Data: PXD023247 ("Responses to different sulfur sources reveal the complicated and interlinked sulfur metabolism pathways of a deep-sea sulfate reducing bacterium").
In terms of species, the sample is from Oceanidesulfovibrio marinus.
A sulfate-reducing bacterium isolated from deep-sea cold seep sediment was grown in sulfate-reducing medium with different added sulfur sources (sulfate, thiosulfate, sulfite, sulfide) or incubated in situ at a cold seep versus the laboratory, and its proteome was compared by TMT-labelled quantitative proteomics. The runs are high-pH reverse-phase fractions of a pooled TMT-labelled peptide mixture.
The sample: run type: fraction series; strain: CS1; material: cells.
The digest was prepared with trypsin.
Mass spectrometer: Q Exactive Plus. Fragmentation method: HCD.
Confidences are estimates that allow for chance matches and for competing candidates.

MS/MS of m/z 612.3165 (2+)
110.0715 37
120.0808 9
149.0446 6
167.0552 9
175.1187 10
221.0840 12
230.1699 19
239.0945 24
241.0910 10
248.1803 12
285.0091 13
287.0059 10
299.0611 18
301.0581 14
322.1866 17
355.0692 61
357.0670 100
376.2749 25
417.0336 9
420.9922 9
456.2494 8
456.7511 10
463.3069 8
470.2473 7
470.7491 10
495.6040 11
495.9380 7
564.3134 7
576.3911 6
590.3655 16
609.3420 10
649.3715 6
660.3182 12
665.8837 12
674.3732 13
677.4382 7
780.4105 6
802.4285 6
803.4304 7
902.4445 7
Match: (+229.16)-EWDIEFR
How sure: fairly confident, 90%
Competing matches: none
Error: -0.1 ppm | Bond coverage: 3 of 6 | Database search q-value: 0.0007 | Source protein: Uncharacterized protein (DQK91_17060, A0A6P1ZDQ9) | Species: Oceanidesulfovibrio marinus | Precursor neutral mass: 1222.618 Da
Peak annotations:
120.0808  immonium F
175.1187  y1
230.1699  tag ion
322.1866  y2
564.3134  y4
660.3182  b3
902.4445  b5